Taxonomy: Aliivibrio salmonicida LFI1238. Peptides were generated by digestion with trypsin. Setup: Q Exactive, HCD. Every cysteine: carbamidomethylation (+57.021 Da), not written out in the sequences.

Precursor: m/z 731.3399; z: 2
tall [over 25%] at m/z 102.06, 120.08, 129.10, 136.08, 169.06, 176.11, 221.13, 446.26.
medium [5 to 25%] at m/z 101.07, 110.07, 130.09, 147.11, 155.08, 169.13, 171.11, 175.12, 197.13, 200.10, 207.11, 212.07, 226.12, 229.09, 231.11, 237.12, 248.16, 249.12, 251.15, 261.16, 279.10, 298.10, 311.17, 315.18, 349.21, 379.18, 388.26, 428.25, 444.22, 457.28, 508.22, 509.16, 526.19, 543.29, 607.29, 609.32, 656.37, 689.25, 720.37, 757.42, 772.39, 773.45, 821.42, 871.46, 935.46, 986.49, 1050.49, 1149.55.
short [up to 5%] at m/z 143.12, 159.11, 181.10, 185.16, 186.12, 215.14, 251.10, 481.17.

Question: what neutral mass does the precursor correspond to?
1460.665 Da = 2 × (m/z − 1.00728).

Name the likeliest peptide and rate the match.
FTYDNTLVEGM[Oxidation]R
Conf.: 0.99
Next best: nothing close

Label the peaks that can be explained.
102.06 -> imm(E), 120.08 -> imm(F), 136.08 -> imm(Y), 175.12 -> y1, 221.13 -> a2, 231.11 -> b2-H2O, 249.12 -> b2, 315.18 -> y3-CH4SO, 379.18 -> y3, 428.25 -> int(NTLV), 444.22 -> y4-CH4SO, 508.22 -> y4, 543.29 -> y5-CH4SO, 607.29 -> y5, 656.37 -> y6-CH4SO, 720.37 -> y6, 757.42 -> y7-CH4SO, 821.42 -> y7, 871.46 -> y8-CH4SO, 935.46 -> y8, 986.49 -> y9-CH4SO, 1050.49 -> y9, 1149.55 -> y10-CH4SO

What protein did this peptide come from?
Ribosome-binding factor A (rbfA, B6ENE3), residues 95 to 106.

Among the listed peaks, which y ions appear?
y1, y3, y4, y5, y6, y7, y8 and y9.

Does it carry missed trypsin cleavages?
No.

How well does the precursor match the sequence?
m/z (calc) = 731.3376; error = +3.2 ppm.